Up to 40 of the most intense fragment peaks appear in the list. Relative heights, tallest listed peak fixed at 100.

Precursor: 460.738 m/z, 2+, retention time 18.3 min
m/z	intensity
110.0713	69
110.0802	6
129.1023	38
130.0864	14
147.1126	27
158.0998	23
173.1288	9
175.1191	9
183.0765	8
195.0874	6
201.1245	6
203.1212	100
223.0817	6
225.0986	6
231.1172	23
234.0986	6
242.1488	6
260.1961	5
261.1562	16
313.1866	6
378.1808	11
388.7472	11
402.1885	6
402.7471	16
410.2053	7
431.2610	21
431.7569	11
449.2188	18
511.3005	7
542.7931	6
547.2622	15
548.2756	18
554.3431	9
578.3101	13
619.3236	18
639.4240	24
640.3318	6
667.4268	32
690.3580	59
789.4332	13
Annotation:
203.1212 a2
690.3580 y7
129.1023 y1-H2O
147.1126 y1
231.1172 b2
449.2188 y4
619.3236 y6
130.0864 y1-NH3
789.4332 y8
378.1808 y3
242.1488 internal VAA
313.1866 internal AAVA
201.1245 y2-NH3
Peptide candidates:
1. MVAAVAC[+57.0215]AK [99%]
Chemical formula: C38H69N11O11S2 | Backbone bonds with an ion: 6 of 8 | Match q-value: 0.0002 | Source protein: Methylcrotonoyl-CoA carboxylase beta chain, mitochondrial (Mccc2, Q3ULD5) | Residues: 425-433 | Residues the ladder does not order: A4-V5, C7-A8

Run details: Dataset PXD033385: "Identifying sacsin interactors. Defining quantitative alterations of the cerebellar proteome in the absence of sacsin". The study covers Homo sapiens and Mus musculus. Protease for the digest: trypsin. Fragmentation used: HCD.